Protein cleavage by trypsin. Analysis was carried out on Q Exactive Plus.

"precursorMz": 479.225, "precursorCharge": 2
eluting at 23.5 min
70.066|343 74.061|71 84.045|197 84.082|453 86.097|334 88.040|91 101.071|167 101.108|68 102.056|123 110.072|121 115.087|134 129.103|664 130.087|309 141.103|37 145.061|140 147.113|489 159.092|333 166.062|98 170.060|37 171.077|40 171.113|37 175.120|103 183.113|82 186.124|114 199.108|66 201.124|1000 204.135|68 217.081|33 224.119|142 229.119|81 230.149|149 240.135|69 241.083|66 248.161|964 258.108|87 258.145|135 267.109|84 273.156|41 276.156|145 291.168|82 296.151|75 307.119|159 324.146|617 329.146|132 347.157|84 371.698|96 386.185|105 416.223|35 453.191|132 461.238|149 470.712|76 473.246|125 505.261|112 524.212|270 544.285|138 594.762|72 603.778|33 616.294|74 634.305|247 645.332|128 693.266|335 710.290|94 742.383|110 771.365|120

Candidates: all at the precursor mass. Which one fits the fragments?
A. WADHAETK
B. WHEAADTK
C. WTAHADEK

Answer B: WHEAADTK. Ion matches (b and y): 5 for A, 9 for B and 4 for C.

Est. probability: 0.99
Peak assignments: 147.113 is y1, 248.161 is y2, 505.261 is y5, 634.305 is y6, 771.365 is y7, 386.185 is y7^2, 324.146 is b2, 453.191 is b3, 710.290 is b6, 129.103 is y1-18, 130.087 is y1-17, 230.149 is y2-18, 616.294 is y6-18, 296.151 is a2, 470.712 is p-17^2, 258.108 is internal AAD, 74.061 is T immonium, 84.045 is E-18 immonium, 84.082 is K-17 immonium, 88.040 is D immonium, 101.108 is K immonium, 102.056 is E immonium, 110.072 is H immonium, 159.092 is W immonium